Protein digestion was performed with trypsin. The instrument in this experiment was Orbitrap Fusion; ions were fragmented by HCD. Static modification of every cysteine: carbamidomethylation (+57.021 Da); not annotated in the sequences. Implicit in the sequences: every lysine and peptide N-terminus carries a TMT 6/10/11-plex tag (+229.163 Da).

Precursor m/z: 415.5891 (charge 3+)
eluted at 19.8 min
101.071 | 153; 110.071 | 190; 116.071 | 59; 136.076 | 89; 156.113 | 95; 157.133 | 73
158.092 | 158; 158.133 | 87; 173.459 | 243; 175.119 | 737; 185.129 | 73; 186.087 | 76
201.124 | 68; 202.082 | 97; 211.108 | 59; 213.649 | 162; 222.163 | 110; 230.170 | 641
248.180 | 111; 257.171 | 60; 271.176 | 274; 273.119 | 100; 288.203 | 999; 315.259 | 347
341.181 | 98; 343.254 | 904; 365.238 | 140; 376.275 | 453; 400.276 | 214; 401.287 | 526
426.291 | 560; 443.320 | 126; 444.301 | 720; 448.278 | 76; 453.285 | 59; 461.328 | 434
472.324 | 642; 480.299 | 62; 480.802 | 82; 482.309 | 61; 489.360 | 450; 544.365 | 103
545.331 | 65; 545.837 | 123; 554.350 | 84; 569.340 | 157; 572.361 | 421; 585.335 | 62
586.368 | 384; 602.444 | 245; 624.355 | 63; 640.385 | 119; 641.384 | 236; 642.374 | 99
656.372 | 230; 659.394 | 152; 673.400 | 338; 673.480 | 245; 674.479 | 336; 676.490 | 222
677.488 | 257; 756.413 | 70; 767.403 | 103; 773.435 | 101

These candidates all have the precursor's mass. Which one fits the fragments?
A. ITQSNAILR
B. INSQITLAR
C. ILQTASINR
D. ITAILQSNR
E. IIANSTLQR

Chosen: A (ITQSNAILR). Matching the b and y ions to the spectrum gives 11 for A, 2 for B, 2 for C, 3 for D and 2 for E.

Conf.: secure, 99%
Fragment assignments: y2 at 288.203, b1 at 343.254, y1 at 175.119, b2 at 444.301, y4 at 472.324, tag ion at 230.170, b2-H2O at 426.291, y3 at 401.287, b3 at 572.361, y5 at 586.368, a1 at 315.259, y6 at 673.400, y2-NH3 at 271.176, b4-H2O at 641.384, y6-NH3 at 656.372, y1-NH3 at 158.092, y5-NH3 at 569.340, imm. Q at 101.071, b4 at 659.394, a3 at 544.365, b5 at 773.435, int(SNA) at 273.119, int(SN) at 202.082, b3-H2O at 554.350, int(NA) at 186.087, int(AI-CO) at 157.133, int(AI) at 185.129, b5-NH3 at 756.413